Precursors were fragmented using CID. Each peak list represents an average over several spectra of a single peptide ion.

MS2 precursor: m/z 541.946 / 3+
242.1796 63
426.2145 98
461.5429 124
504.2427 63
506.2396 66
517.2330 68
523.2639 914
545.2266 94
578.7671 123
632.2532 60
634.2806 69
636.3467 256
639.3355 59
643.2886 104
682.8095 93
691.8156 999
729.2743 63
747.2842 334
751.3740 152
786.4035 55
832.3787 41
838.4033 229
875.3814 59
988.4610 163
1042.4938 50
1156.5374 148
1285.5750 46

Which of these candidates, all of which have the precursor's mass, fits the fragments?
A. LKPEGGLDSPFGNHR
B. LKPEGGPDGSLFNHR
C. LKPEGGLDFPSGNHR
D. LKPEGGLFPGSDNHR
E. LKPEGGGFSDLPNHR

Candidate E.

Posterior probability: 99%
Marked peaks: 242.18 b2 | 426.21 y3 | 461.54 y13+++ | 504.24 y14+++ | 506.24 y4-NH3 | 523.26 y4 | 545.23 internal PEGGGF | 578.77 y11++ | 634.28 y12-H2O++ | 636.35 y5 | 639.34 b7 | 643.29 y12++ | 682.81 y13-H2O++ | 691.82 y13++ | 751.37 y6 | 786.40 b8 | 838.40 y7 | 988.46 b10 | 1042.49 y9 | 1156.54 y11 | 1285.58 y12